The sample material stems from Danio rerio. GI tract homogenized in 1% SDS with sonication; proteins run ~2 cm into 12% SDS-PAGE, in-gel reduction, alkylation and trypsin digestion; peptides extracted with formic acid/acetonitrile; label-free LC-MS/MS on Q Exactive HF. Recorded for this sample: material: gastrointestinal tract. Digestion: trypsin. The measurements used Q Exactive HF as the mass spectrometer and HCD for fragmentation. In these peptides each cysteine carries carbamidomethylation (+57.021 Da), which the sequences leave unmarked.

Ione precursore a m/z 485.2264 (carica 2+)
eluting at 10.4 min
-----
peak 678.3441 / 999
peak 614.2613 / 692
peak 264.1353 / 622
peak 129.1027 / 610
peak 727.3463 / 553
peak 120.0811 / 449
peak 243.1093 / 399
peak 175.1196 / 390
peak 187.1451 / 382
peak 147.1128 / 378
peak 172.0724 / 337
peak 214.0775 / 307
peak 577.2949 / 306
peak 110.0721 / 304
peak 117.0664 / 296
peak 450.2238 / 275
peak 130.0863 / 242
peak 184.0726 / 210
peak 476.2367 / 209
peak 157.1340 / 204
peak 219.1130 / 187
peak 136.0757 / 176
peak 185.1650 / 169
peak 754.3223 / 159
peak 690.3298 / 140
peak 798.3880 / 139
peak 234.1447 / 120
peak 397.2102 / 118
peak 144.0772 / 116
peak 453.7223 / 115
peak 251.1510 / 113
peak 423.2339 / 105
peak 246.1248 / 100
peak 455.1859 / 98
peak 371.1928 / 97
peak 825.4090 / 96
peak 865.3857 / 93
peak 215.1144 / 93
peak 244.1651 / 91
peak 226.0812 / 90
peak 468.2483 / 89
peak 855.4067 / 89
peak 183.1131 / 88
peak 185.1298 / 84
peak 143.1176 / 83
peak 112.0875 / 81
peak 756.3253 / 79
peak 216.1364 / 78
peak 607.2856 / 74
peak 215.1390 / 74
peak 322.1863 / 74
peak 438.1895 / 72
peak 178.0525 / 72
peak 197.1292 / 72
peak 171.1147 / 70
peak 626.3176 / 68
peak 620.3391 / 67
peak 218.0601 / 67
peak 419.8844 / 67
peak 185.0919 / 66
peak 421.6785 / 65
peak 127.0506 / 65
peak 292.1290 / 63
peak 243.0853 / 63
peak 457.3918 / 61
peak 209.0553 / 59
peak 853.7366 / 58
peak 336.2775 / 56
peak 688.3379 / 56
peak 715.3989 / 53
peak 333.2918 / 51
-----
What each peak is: y1 = 147.1128, y2 = 234.1447, y3 = 397.2102, y5 = 614.2613, y6 = 727.3463, y7 = 798.3880, y8 = 855.4067, b2 = 172.0724, b3 = 243.1093, y1-18 = 129.1027, y1-17 = 130.0863, y2-18 = 216.1364, b3-17 = 226.0812, a2 = 144.0772, a3 = 215.1144, immonium Y = 136.0757
Potential peptides:
  NGAIGCYSK | high
PTMs: only the fixed ones
Share of listed intensity explained: 33%
Bond coverage: 7 of 8
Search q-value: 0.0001
Source protein: IgGFc-binding protein (si:dkey-65b12.6, A0A8M6YYG1)
Taxon: Danio rerio
Order not fixed by the main ion series: G5-C6